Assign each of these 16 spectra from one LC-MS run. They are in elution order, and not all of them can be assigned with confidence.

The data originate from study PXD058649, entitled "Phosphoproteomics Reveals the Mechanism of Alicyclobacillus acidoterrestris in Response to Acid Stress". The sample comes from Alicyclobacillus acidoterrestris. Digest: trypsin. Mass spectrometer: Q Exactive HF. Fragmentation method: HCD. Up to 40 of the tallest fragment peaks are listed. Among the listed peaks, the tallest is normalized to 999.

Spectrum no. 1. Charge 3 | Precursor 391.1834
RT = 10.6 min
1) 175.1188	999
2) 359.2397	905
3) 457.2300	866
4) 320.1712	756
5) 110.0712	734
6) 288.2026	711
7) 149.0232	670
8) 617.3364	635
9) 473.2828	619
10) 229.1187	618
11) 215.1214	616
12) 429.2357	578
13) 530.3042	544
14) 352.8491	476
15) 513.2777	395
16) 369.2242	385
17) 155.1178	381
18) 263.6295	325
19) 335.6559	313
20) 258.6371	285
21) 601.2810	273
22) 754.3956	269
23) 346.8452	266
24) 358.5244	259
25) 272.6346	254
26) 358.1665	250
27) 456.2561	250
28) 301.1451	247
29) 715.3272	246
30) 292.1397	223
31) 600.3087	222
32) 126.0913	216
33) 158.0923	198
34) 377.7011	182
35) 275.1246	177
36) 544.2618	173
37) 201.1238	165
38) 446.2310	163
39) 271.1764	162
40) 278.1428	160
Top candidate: S[+79.9663]LHHSGNAIR (confident, 99%)
PTMs: phosphorylation on S1; Elemental formula: C45H75N18O17P; Monoisotopic mass: 1170.5295 Da; Precursor mass error: -1.0 ppm; Intensity explained: 69%; Species: Alicyclobacillus acidoterrestris; Precursor neutral mass: 1170.528 Da
Assignments:
ion	m/z
imm. H	110.07
y1-NH3	158.09
y1	175.12
b4-H3PO4++	229.12
y2-NH3	271.18
b5-H3PO4++	272.63
internal HH	275.12
y2	288.20
b6-H3PO4++	301.15
b3-H3PO4	320.17
b7-H3PO4++	358.17
parent-H3PO4+++	358.52
y3	359.24
y7++	377.70
y8++	446.23
y4-NH3	456.26
b4-H3PO4	457.23
y4	473.28
y5-NH3	513.28
y5	530.30
b5-H3PO4	544.26
y6-NH3	600.31
b6-H3PO4	601.28
y6	617.34
b7-H3PO4	715.33
y7	754.40

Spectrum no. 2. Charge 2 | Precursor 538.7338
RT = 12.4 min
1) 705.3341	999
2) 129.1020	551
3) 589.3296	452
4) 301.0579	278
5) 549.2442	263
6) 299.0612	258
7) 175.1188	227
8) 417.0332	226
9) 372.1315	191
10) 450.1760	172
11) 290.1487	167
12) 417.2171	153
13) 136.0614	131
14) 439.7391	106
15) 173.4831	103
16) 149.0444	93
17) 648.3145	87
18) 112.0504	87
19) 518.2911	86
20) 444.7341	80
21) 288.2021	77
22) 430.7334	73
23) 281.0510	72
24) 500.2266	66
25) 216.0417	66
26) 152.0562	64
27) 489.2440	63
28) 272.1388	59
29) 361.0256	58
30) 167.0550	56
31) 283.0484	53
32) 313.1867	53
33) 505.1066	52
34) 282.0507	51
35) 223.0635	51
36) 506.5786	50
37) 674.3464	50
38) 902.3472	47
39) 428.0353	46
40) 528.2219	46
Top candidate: Y[+79.9663]KGVVC[+57.0215]DR (confident, 99%)
PTMs: phosphorylation on Y1 and carbamidomethylation on C6; Elemental formula: C42H70N13O16PS; Monoisotopic mass: 1075.4522 Da; Precursor mass error: +0.8 ppm; Intensity explained: 42%; Species: Alicyclobacillus acidoterrestris; Precursor neutral mass: 1075.453 Da
Assignments:
ion	m/z
y1	175.12
a1	216.04
y2	290.15
b2	372.13
y7++	417.22
y3	450.18
a4	500.23
b4	528.22
y4	549.24
y5	648.31
y6	705.33
b7	902.35

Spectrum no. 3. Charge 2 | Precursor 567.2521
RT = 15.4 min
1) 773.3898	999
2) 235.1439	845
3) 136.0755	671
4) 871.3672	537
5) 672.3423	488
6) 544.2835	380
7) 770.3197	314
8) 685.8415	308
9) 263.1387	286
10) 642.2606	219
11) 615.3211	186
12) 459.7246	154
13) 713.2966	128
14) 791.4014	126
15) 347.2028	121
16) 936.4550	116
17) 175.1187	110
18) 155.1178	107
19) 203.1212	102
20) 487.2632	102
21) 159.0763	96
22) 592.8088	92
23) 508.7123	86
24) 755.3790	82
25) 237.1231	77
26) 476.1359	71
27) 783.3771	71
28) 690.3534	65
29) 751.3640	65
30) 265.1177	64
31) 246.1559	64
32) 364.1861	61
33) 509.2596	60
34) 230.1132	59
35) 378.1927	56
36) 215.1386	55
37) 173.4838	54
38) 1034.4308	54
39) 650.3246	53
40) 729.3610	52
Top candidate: VYTGAGGT[+79.9663]TAR (fairly confident, 90%); or VYTGAGGTT[+79.9663]AR (doubtful, 5%)
The doubt is over which residue is modified.
PTMs: phosphorylation on T8; Elemental formula: C44H73N14O19P; Monoisotopic mass: 1132.4914 Da; Precursor mass error: -1.5 ppm; Intensity explained: 79%; Species: Alicyclobacillus acidoterrestris; Precursor neutral mass: 1132.490 Da
Assignments under the best match:
ion	m/z
imm. Y	136.08
internal TG	159.08
y1	175.12
internal TGA	230.11
a2	235.14
internal YT-CO	237.12
y2	246.16
b2	263.14
internal YT	265.12
y3	347.20
b3	364.19
y5-H3PO4	487.26
y10-H2O++	508.71
y6-H3PO4	544.28
y7-H3PO4	615.32
y6	642.26
y8-H3PO4	672.34
y7	713.30
y8	770.32
y9-H3PO4	773.39
y9	871.37
y10-H3PO4	936.46
y10	1034.43

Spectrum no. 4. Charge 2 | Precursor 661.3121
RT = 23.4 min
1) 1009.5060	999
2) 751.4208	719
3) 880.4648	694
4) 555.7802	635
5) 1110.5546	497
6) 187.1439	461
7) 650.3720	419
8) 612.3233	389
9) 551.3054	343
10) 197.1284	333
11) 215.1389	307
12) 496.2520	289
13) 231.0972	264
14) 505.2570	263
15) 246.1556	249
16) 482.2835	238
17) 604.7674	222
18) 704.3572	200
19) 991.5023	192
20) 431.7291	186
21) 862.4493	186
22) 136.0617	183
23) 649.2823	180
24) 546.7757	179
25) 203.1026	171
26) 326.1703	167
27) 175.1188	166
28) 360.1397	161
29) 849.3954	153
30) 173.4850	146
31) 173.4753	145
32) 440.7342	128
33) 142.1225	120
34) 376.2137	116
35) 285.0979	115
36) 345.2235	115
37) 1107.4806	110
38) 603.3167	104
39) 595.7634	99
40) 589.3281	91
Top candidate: ITEETVS[+79.9663]HVAR (confident, 99%)
PTMs: phosphorylation on S7; Elemental formula: C52H89N16O22P; Monoisotopic mass: 1320.6075 Da; Precursor mass error: +1.6 ppm; Intensity explained: 80%; Species: Alicyclobacillus acidoterrestris; Precursor neutral mass: 1320.610 Da
Assignments:
ion	m/z
y1	175.12
a2	187.14
b2-H2O	197.13
internal TE-CO	203.10
b2	215.14
internal TE	231.10
y2	246.16
b3-H2O	326.17
y3	345.22
internal TEE	360.14
y7-H3PO4++	376.21
y8-H3PO4++	440.73
y4	482.28
y9-H3PO4++	505.26
y5-H3PO4	551.31
y10-H3PO4++	555.78
y10-H2O++	595.76
y10++	604.77
parent-H3PO4++	612.32
y5	649.28
y6-H3PO4	650.37
y7-H3PO4	751.42
y7	849.40
y8-H3PO4	880.46
y9-H3PO4	1009.51
y9	1107.48
y10-H3PO4	1110.55

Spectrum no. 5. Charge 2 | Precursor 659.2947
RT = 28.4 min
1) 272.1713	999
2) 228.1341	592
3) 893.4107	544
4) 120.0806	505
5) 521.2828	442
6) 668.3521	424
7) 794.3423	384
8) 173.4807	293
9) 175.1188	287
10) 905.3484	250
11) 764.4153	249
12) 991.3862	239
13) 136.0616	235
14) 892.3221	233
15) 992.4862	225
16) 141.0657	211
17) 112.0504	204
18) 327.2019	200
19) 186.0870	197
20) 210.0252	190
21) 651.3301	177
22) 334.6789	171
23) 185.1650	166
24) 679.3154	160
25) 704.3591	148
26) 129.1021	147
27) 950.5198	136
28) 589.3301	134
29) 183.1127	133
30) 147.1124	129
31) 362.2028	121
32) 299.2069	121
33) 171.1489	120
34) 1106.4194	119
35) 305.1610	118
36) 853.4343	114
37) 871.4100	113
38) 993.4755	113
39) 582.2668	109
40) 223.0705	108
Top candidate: GAVVVDNSS[+79.9663]AYR (tentative, 50%); or GAVVVDNS[+79.9663]SAYR (tentative, 40%)
The doubt is over which residue is modified.
Species: Alicyclobacillus acidoterrestris; Precursor neutral mass: 1316.575 Da
Assignments under the best match:
ion	m/z
y1	175.12
b3	228.13
a4	299.21
b4	327.20
y6-H3PO4	679.32
y7-H3PO4	794.34
y7	892.32
y8-H3PO4	893.41
y8	991.39
y9-H3PO4	992.49

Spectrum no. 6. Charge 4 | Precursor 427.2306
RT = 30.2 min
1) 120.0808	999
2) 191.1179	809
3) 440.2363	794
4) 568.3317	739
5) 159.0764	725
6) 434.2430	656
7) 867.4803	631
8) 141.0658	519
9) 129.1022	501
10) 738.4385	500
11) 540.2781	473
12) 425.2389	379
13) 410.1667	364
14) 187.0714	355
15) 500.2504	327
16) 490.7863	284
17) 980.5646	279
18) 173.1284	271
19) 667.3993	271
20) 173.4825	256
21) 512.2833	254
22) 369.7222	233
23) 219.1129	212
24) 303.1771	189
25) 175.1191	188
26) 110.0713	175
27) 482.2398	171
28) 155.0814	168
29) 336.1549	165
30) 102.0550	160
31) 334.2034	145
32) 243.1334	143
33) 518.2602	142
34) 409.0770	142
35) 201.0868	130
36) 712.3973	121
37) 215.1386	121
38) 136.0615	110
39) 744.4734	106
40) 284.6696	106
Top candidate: GEPGTGNIIEAVKHQR (confident, 99%)
PTMs: none; Elemental formula: C72H120N24O24; Monoisotopic mass: 1704.8907 Da; Precursor mass error: +1.5 ppm; Intensity explained: 59%; Species: Alicyclobacillus acidoterrestris; Precursor neutral mass: 1704.893 Da
Assignments:
ion	m/z
imm. E	102.06
imm. H	110.07
internal PG	155.08
a2	159.08
y1	175.12
b2	187.07
internal EA	201.09
internal IE-CO	215.14
internal IE	243.13
y4++	284.67
y2	303.18
y5++	334.20
y6++	369.72
y7-H2O++	425.24
y7++	434.24
y3	440.24
y8++	490.79
internal PGTGNI	540.28
y4	568.33
y5	667.40
y6	738.44
y7	867.48
y8	980.56

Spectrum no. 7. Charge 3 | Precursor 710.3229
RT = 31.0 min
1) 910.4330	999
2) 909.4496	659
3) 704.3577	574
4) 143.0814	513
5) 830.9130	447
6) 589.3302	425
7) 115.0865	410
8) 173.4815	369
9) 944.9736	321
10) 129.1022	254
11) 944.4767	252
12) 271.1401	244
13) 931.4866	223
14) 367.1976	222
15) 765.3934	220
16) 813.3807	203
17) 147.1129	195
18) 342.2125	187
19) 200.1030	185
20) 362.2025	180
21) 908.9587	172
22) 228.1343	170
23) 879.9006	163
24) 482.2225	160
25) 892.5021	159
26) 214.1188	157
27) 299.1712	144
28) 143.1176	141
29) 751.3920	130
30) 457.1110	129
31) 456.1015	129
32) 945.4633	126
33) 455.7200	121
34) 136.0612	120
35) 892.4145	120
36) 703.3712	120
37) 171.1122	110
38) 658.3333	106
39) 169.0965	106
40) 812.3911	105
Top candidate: AAAGVM[+15.9949]ITAS[+79.9663]HNPPAYNGYK (tentative, 55%); or AAAGVM[+15.9949]IT[+79.9663]ASHNPPAYNGYK (doubtful, 35%)
The doubt is over which residue is modified.
Species: Alicyclobacillus acidoterrestris; Precursor neutral mass: 2127.947 Da
Assignments under the best match:
ion	m/z
a2	115.09
y1-H2O	129.10
b2	143.08
y1	147.11
internal AAG	200.10
b3	214.12
internal AGV	228.13
b4	271.14
internal AAGV	299.17
y3	367.20
y7	812.39
y8-NH3	892.41
y8	909.45

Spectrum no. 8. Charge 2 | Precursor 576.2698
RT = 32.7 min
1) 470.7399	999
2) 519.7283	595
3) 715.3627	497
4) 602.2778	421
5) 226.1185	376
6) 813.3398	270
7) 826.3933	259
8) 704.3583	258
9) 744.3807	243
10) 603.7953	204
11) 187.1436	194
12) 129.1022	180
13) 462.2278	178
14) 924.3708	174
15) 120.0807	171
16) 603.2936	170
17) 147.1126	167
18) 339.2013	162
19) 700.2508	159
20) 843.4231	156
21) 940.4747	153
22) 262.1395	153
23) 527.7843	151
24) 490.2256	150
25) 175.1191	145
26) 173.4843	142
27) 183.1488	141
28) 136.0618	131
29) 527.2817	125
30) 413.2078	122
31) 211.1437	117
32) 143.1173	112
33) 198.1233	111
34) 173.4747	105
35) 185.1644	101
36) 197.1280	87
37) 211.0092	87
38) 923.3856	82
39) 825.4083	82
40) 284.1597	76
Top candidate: LPQLGDS[+79.9663]VDK (confident, 99%)
PTMs: phosphorylation on S7; Elemental formula: C46H79N12O20P; Monoisotopic mass: 1150.5271 Da; Precursor mass error: -1.8 ppm; Intensity explained: 63%; Species: Alicyclobacillus acidoterrestris; Precursor neutral mass: 1150.525 Da
Assignments:
ion	m/z
y1-H2O	129.10
y1	147.11
a2	183.15
internal PQ-CO	198.12
b2	211.14
internal PQ	226.12
y2	262.14
b3	339.20
y9-H3PO4++	470.74
y9++	519.73
parent-H3PO4++	527.28
parent-H3PO4++ 13C	527.78
y6-H3PO4	602.28
y6	700.25
y7-H3PO4	715.36
y7	813.34
y8-H3PO4	843.42
y8-H2O	923.39
y8-NH3	924.37
y9-H3PO4	940.47

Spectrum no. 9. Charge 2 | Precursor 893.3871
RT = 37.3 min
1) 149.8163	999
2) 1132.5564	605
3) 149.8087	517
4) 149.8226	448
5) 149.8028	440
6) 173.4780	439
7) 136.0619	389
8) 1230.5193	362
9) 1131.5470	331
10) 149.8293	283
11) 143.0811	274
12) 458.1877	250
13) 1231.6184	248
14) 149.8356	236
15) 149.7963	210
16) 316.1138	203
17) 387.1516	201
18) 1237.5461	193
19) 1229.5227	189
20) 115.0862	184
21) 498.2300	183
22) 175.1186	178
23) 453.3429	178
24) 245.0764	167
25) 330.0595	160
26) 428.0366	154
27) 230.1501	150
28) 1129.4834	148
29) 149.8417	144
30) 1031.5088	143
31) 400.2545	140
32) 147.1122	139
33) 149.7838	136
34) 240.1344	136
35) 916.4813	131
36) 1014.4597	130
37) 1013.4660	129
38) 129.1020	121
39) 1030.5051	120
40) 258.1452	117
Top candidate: AAEDAVTDGDTLEGLT[+79.9663]K (fairly confident, 90%)
PTMs: phosphorylation on T16; Elemental formula: C70H117N18O34P; Monoisotopic mass: 1784.7717 Da; Precursor mass error: -6.8 ppm; Intensity explained: 27%; Species: Alicyclobacillus acidoterrestris; Precursor neutral mass: 1784.760 Da
Assignments:
ion	m/z
a2	115.09
y1-H2O	129.10
b2	143.08
y1	147.11
y2-H3PO4	230.15
internal AED	316.11
b4	387.15
y4-H3PO4	400.25
b5	458.19
y4	498.23
y10-H3PO4	1030.51
y10-H3PO4 13C	1031.51
y11-H3PO4	1131.55
y11	1229.52

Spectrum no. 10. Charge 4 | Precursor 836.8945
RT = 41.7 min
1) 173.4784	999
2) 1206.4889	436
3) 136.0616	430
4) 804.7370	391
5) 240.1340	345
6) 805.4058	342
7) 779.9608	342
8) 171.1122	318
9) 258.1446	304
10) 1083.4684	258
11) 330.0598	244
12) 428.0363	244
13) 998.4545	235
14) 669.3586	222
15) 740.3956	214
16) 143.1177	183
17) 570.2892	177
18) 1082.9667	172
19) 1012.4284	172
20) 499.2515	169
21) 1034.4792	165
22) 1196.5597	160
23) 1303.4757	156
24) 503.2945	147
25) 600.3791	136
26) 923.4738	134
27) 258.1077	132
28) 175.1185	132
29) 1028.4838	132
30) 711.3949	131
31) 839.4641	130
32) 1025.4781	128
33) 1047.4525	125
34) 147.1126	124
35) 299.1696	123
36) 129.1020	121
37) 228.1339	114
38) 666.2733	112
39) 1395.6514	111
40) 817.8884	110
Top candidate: AAEQVAVAVQNVAAGSEQQAQSADET[+79.9663]AHTLNR (leaning, 70%); or AAEQVAVAVQNVAAGSEQQAQS[+79.9663]ADETAHTLNR (doubtful, 15%)
The doubt is over which residue is modified.
Species: Alicyclobacillus acidoterrestris; Precursor neutral mass: 3343.549 Da
Assignments under the best match:
ion	m/z
y1	175.12
internal QVA	299.17
b5	499.25
y4	503.29
b6	570.29
b7	669.36
y6	711.39
b8	740.40
b9	839.46
y8-H3PO4	923.47
y19-H3PO4++	998.45
y19++	1047.45
y20++	1082.97
y20++ 13C	1083.47
y11-H3PO4	1196.56
y13-H3PO4	1395.65

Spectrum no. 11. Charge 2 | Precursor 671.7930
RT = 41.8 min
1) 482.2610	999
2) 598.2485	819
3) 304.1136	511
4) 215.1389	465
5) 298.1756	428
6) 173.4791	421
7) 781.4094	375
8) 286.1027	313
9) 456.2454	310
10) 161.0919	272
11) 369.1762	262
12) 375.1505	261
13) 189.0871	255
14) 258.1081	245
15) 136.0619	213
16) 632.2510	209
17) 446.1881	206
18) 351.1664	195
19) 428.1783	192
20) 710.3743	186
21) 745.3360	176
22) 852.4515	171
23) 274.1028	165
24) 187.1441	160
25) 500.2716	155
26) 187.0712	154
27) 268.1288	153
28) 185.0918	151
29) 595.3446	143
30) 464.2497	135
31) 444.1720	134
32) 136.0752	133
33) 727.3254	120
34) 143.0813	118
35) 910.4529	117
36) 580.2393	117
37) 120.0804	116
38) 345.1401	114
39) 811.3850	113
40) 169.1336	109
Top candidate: TSDAAADLPSTT[+79.9663]L (leaning, 80%); or TSDAAADLPST[+79.9663]TL (doubtful, 15%)
The doubt is over which residue is modified.
Species: Alicyclobacillus acidoterrestris; Precursor neutral mass: 1341.571 Da
Assignments under the best match:
ion	m/z
internal AA	143.08
a2	161.09
internal PS	185.09
internal DA	187.07
b2	189.09
y2-H3PO4	215.14
internal DAA	258.11
internal SDA	274.10
b3-H2O	286.10
internal LPS	298.18
b3	304.11
internal SDAA	345.14
b4	375.15
b5-H2O	428.18
b5	446.19
y5-H3PO4	500.27
y5-H2O	580.24
y5	598.25
b7	632.25
b8-H2O	727.33
b8	745.34

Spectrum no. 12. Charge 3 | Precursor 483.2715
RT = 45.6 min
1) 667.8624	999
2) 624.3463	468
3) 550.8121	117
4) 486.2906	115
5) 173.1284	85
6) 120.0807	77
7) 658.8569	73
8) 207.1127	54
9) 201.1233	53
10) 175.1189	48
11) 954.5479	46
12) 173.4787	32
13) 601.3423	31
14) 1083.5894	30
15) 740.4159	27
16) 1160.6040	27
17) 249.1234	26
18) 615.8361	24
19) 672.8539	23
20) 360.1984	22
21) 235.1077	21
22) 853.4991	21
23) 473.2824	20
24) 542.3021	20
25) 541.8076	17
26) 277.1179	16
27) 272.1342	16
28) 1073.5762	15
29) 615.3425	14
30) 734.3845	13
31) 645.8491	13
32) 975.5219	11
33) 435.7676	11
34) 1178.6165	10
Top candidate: ISFETLRQLANR (confident, 99%)
PTMs: none; Elemental formula: C63H106N20O19; Monoisotopic mass: 1446.7943 Da; Precursor mass error: -1.1 ppm; Intensity explained: 95%; Species: Alicyclobacillus acidoterrestris; Precursor neutral mass: 1446.793 Da
Assignments:
ion	m/z
imm. F	120.08
a2	173.13
y1	175.12
b2	201.12
internal SF-CO	207.11
internal SF	235.11
internal FE-CO	249.12
y2-NH3	272.13
internal FE	277.12
y3	360.20
y7++	435.77
y4	473.28
y8++	486.29
y9-H2O++	541.81
y9-NH3++	542.30
y9++	550.81
y5	601.34
y10-H2O++	615.34
y10-NH3++	615.84
y10++	624.35
y11-H2O++	658.86
y11++	667.86
y6-NH3	740.42
y7-NH3	853.50
y8-NH3	954.55
b8	975.52
y9-NH3	1083.59

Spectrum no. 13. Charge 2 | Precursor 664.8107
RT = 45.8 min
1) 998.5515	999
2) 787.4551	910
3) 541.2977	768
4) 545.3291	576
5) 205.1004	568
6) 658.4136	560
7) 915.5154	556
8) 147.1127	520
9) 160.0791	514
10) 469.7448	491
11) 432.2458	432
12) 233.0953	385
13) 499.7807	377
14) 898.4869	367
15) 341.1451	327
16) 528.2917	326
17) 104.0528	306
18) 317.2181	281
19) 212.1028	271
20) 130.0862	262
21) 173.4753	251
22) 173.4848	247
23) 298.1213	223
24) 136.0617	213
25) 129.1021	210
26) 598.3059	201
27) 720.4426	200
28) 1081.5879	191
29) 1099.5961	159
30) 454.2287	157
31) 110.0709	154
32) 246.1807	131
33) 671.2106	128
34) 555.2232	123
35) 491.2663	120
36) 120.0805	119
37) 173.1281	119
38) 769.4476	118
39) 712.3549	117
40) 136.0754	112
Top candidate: MTT[+79.9663]QEILDAVK (confident, 99%)
PTMs: phosphorylation on T3; Elemental formula: C53H94N13O22PS; Monoisotopic mass: 1327.6095 Da; Precursor mass error: -2.0 ppm; Intensity explained: 60%; Species: Alicyclobacillus acidoterrestris; Precursor neutral mass: 1327.607 Da
Assignments:
ion	m/z
imm. M	104.05
y1-H2O	129.10
y1-NH3	130.09
y1	147.11
a2	205.10
b2	233.10
y2	246.18
y3	317.22
y4	432.25
y9-H3PO4++	499.78
y5	545.33
y6	658.41
b5	671.21
y7-H2O	769.45
y7	787.46
y8-NH3	898.49
y8	915.52
y9-H3PO4	998.55
y10-H3PO4	1099.60

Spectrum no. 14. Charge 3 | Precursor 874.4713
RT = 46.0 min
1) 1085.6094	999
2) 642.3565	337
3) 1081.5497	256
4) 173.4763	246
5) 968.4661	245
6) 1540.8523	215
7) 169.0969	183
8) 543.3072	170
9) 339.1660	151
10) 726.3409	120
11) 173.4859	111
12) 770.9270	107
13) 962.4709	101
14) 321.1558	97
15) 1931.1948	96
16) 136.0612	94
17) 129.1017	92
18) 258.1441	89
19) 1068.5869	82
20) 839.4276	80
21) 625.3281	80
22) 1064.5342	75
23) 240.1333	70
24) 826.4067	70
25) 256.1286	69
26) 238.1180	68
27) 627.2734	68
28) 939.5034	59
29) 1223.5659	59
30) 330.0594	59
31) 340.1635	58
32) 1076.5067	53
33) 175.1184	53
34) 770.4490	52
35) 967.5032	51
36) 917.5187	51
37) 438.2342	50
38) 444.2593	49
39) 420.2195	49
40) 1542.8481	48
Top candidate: NPQTGEVIEIPASTVPAFKPGNNLK (fairly confident, 90%)
PTMs: none; Elemental formula: C117H189N31O37; Monoisotopic mass: 2620.3861 Da; Precursor mass error: +2.3 ppm; Intensity explained: 68%; Species: Alicyclobacillus acidoterrestris; Precursor neutral mass: 2620.392 Da
Assignments:
ion	m/z
y1-H2O	129.10
internal PA	169.10
internal PAS-H2O	238.12
internal PAS	256.13
b3	340.16
internal PAFK	444.26
y10++	543.31
y6-NH3	625.33
b6	627.27
y6	642.36
b7	726.34
y7	770.45
y15++	770.93
b8	839.43
y8	917.52
b9	968.47
b10-NH3	1064.53
y10-NH3	1068.59
b10	1081.55
y10	1085.61
y15	1540.85

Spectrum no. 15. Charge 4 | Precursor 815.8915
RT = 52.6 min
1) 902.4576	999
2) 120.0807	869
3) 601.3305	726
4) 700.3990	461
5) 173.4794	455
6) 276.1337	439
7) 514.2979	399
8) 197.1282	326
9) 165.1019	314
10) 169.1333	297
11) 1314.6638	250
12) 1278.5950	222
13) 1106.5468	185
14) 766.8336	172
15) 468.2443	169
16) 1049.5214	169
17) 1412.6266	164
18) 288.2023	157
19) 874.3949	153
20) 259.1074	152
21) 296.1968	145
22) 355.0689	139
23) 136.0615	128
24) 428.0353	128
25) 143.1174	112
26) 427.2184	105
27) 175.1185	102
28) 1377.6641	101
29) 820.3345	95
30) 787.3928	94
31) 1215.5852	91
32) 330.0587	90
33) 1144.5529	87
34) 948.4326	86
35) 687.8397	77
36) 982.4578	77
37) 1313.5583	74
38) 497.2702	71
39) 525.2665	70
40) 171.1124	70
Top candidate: FQPT[+79.9663]LDYDDKTIAVPVVGDGFSDVSPEIR (doubtful, 30%); or FQPTLDYDDKT[+79.9663]IAVPVVGDGFSDVSPEIR (doubtful, 30%); or FQPTLDY[+79.9663]DDKTIAVPVVGDGFSDVSPEIR (doubtful, 25%)
The doubt is over which residue is modified.
Species: Alicyclobacillus acidoterrestris; Precursor neutral mass: 3259.537 Da
Assignments under the best match:
ion	m/z
imm. F	120.08
internal AV-CO	143.12
internal VP-CO	169.13
internal AV	171.11
y1	175.12
internal VP	197.13
b2-NH3	259.11
b2	276.13
y2	288.20
internal VPV	296.20
internal SPEI	427.22
internal PVVGD	468.24
y4-NH3	497.27
y4	514.30
y9++	525.27
y5	601.33
y6	700.40
y15++	787.39
y8	902.46
y9	1049.52
y10	1106.55
y12	1278.60
y13	1377.66

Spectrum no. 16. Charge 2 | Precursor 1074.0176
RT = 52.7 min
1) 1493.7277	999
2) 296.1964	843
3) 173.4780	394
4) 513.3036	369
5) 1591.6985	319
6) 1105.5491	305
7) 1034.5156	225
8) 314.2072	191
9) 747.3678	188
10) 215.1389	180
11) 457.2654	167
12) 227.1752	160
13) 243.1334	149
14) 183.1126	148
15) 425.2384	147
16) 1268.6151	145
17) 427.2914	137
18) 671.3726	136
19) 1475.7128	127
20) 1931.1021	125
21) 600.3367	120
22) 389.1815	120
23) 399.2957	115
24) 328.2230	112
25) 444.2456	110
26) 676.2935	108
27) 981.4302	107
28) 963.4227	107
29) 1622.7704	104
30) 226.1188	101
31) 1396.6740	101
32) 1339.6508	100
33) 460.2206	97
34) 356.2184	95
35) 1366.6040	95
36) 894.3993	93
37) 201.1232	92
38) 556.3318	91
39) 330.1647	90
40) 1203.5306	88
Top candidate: VTLLEPGAYATDFASPS[+79.9663]SLK (tentative, 55%); or VTLLEPGAYATDFASPSS[+79.9663]LK (doubtful, 35%); or VTLLEPGAYATDFAS[+79.9663]PSSLK (doubtful, 5%)
The doubt is over which residue is modified.
Species: Alicyclobacillus acidoterrestris; Precursor neutral mass: 2146.021 Da
Assignments under the best match:
ion	m/z
b2-H2O	183.11
b2	201.12
internal TL	215.14
internal PGA	226.12
internal LL	227.18
internal LE	243.13
b3-H2O	296.20
b3	314.21
internal TLL	328.22
internal LLE	356.22
internal PGAY	389.18
a4	399.30
b4	427.29
internal TLLE	457.27
internal PGAYA	460.22
y5-H3PO4	513.30
b5	556.33
y6-H3PO4	600.34
y7-H3PO4	671.37
y15-H3PO4++	747.37
y10-H3PO4	1034.52
y11-H3PO4	1105.55
y11	1203.53
y12-H3PO4	1268.62
y13-H3PO4	1339.65
y12	1366.60
y14-H3PO4	1396.67
y15-H3PO4	1493.73
y15	1591.70
y16-H3PO4	1622.77